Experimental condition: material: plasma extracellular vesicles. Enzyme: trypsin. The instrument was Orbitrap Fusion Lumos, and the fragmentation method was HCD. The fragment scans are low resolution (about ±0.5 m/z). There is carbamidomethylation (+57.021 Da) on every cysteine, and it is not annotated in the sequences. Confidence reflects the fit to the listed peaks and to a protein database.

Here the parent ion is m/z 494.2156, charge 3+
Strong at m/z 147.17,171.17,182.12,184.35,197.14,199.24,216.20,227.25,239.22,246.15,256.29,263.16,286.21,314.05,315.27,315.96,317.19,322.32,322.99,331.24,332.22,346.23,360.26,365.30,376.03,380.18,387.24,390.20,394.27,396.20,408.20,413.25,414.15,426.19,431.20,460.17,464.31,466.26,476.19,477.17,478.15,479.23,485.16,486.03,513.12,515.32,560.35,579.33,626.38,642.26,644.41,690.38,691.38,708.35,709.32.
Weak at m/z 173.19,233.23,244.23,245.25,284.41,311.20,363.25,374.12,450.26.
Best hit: DM[Oxidation]YSFLEDM[Oxidation]GLK, 0.99
Mods: oxidation on M2 and oxidation on M9; Formula: C64H97N13O23S2; Intensity explained: 24%; Bonds covered: 7 of 11; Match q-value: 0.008; Precursor neutral mass: 1479.625 Da
Annotated peaks:
y1 147.17
b2 263.16
b6^2+ 387.24
b3-H2O 408.20
b3 426.19
y4 464.31
b4 513.12
y5 579.33
b5-H2O 642.26
y6 708.35
y6 13C 709.32